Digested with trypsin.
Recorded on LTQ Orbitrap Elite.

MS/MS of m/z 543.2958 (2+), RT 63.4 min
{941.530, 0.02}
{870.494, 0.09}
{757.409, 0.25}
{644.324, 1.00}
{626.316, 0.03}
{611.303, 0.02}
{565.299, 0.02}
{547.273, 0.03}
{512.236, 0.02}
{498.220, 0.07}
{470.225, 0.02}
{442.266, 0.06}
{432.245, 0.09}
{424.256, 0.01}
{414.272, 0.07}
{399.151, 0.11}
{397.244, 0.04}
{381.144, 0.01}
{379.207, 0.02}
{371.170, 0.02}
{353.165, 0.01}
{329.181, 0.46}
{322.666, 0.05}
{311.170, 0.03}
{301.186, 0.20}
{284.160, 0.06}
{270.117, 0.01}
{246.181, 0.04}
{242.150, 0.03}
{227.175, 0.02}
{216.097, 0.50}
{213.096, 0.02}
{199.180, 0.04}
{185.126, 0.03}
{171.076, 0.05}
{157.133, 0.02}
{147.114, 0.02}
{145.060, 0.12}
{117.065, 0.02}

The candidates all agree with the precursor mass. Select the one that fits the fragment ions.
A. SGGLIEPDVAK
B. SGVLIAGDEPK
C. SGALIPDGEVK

C; SGALIPDGEVK. Matches among the b and y ions: 4 for A, 3 for B and 14 for C.

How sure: 99%
Assigned peaks: 644.32 (y6), 216.10 (b3), 329.18 (b4), 757.41 (y7), 301.19 (a4), 145.06 (b2), 399.15 (internal-PDGE), 870.49 (y8), 432.25 (y4), 498.22 (internal-PDGEV), 414.27 (a5), 442.27 (b5), 322.67 (y6(2+)), 199.18 (internal-LI-CO), 246.18 (y2), 626.32 (y6-H2O), 547.27 (y5), 242.15 (internal-GAL), 311.17 (b4-H2O), 227.18 (internal-LI), 941.53 (y9), 117.07 (a2), 147.11 (y1), 379.21 (y7(2+)), 424.26 (b5-H2O)